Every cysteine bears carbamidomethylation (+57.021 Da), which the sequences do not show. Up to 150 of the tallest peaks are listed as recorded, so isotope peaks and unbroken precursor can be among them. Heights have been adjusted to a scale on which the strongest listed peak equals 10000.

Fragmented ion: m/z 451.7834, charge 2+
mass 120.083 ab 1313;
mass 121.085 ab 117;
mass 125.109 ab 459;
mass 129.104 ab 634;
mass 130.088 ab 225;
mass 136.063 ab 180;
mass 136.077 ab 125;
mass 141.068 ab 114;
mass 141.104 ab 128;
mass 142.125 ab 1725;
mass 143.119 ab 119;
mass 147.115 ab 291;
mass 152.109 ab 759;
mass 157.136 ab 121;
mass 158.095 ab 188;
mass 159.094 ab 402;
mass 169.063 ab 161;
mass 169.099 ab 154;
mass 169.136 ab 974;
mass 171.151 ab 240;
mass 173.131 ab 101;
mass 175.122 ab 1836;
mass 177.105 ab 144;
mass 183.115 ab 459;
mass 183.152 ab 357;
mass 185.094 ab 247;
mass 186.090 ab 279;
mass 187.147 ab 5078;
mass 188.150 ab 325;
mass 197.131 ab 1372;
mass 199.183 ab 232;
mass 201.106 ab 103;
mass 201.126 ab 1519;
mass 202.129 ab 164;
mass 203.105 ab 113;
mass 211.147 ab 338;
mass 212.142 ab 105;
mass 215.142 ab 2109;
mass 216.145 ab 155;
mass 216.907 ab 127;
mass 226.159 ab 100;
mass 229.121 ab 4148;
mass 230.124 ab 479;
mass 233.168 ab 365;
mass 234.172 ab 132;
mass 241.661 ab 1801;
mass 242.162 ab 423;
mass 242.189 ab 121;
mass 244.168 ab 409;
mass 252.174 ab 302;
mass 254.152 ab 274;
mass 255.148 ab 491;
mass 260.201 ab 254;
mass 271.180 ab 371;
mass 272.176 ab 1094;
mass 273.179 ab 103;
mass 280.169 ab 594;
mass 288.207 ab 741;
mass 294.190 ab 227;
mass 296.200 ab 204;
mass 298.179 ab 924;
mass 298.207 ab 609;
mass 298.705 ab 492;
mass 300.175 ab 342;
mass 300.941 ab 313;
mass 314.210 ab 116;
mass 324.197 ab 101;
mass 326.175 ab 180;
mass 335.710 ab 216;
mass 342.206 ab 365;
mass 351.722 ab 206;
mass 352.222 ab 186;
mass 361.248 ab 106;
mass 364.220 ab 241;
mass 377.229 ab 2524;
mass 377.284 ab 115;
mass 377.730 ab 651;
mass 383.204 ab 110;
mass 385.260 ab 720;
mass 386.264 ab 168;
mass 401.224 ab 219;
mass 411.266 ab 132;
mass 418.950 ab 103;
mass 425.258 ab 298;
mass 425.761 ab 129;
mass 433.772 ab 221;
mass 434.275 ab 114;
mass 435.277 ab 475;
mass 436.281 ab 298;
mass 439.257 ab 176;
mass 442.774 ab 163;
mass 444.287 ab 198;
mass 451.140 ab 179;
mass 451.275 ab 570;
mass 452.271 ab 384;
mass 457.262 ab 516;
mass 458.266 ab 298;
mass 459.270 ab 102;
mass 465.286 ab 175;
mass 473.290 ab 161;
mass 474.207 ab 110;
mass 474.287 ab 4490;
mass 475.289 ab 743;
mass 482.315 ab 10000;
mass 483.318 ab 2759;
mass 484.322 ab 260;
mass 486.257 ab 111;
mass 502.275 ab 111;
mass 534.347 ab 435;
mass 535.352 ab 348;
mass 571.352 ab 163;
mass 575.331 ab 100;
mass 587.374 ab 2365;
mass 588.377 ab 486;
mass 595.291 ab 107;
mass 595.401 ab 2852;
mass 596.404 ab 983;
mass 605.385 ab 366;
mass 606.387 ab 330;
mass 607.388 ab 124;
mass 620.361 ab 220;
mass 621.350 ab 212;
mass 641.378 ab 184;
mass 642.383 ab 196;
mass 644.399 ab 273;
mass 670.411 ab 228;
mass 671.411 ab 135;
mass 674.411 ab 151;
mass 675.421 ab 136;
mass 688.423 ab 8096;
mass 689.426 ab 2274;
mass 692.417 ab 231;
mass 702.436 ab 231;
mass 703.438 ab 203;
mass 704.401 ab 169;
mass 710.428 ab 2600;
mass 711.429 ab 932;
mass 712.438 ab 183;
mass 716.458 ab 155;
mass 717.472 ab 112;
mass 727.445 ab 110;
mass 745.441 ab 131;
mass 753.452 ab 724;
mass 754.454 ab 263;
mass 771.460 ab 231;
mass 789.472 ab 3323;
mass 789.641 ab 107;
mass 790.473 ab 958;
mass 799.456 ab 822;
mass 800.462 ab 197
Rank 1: LTTIWIR
Probability: 99%
Not ruled out: n/a
Modified residues: none
Calculated monoisotopic mass: 901.5385 Da
Bonds covered: 6 of 6
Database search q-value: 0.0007
Observed mass: 901.552 Da
Order taken from the database: none
Peaks accounted for: 688.423 y5, 187.147 a2, 474.287 y3, 789.472 y6, 710.428 b6-H2O, 587.374 y4, 689.426 y5 isotope, 215.142 b2, 175.122 y1, 197.131 b2-H2O, 790.473 y6 isotope, 711.429 b6-H2O isotope, 298.179 b3-H2O, 475.289 y3 isotope, 288.207 y2, 457.262 y3-NH3, 588.377 y4 isotope, 159.094 imm W, 271.180 y2-NH3, 300.175 int. IW, 188.150 a2 isotope, 458.266 y3-NH3 isotope, 185.094 int. TT-H2O, 771.460 y6-H2O, 670.411 y5-H2O, 294.190 y4²⁺, 401.224 int. TIW, 335.710 y5-H2O²⁺, 158.095 y1-NH3, 712.438 b6-H2O 2nd isotope, 442.774 p-H2O²⁺, 216.145 b2 isotope, 671.411 y5-H2O isotope, 411.266 b4-H2O, 203.105 int. TT, 502.275 int. TTIW, 459.270 y3-NH3 2nd isotope

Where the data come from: The sample: material: bacterial cells; medium: meat simulation medium; time: exponential growth phase. Protease for the digest: trypsin. For these measurements the instrument was Q Exactive HF-X and fragmentation was done by HCD.